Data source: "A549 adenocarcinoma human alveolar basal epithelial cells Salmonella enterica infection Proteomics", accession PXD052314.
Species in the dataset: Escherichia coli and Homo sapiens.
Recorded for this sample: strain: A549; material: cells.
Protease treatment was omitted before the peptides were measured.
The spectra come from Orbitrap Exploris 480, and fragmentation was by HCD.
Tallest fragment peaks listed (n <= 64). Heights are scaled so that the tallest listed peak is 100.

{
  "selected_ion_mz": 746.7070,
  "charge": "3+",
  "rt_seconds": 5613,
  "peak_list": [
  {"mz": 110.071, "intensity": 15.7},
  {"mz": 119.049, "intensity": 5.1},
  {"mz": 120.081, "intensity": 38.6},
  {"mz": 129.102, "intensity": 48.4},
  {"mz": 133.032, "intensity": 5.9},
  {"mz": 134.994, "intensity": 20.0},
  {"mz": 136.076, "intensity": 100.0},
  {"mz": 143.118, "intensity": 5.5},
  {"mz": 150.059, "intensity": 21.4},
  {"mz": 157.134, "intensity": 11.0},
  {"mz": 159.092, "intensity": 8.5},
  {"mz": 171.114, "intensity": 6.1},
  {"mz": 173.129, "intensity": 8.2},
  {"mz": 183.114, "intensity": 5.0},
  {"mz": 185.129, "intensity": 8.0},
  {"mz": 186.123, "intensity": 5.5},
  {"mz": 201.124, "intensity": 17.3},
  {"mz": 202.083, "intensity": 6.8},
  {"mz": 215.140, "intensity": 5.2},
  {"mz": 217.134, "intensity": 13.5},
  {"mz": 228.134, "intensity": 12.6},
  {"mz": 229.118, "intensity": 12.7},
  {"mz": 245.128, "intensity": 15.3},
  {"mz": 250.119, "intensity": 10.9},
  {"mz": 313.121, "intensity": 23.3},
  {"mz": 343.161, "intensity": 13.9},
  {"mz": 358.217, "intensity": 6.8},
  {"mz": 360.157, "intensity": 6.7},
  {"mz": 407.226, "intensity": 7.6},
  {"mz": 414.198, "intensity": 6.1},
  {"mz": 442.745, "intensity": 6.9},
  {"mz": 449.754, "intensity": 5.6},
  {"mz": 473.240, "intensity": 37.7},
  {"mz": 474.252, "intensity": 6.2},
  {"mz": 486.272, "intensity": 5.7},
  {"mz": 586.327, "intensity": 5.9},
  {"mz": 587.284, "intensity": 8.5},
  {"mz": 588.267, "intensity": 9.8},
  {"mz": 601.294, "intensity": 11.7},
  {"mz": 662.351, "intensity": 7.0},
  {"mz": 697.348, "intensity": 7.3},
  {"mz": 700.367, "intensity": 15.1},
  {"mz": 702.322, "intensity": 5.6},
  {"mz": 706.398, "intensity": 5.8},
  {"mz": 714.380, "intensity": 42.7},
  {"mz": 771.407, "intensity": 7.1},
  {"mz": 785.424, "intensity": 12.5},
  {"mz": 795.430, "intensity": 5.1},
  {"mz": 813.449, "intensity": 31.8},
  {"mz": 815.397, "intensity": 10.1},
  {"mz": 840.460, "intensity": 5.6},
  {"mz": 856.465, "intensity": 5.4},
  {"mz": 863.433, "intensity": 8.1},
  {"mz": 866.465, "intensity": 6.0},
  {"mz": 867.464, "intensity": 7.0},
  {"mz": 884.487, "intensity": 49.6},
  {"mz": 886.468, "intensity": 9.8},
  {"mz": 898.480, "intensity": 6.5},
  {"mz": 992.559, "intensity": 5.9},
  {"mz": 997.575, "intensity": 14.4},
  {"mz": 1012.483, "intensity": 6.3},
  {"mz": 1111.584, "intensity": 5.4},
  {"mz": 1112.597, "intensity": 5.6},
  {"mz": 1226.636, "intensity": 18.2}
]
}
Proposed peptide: NSGKVDIVAINDPFIDLNYM - almost certain
Modified residues: none
Chemical formula: C100H156N24O32S
Calculated mass: 2237.1038 Da
Precursor mass error: -2.1 ppm
Measured neutral mass: 2237.099 Da
Order taken from the database: N1-S2, G3-V5, N11-D12, F14-N18
Peak labels: 136.076 is immonium Y | 884.487 is b9 | 714.380 is b7 | 120.081 is immonium F | 473.240 is DPFI internal | 813.449 is b8 | 313.121 is y2 | 150.059 is y1 | 1226.636 is b12 | 201.124 is DI-CO internal | 245.128 is PF internal | 700.367 is PFIDLN internal | 997.575 is b10 | 343.161 is IND internal | 217.134 is PF-CO internal | 229.118 is DI internal | 228.134 is IN internal | 601.294 is b6 | 157.134 is AI-CO internal | 185.129 is AI internal | 407.226 is b8^2 | 697.348 is b7-NH3 | 662.351 is b13^2 | 867.464 is b9-NH3 | 442.745 is b9^2 | 202.083 is b2 | 360.157 is DPF internal | 1012.483 is y8 | 171.114 is VA internal | 414.198 is AIND internal | 586.327 is PFIDL internal | 486.272 is b5 | 143.118 is VA-CO internal | 186.123 is GK internal | 795.430 is b8-H2O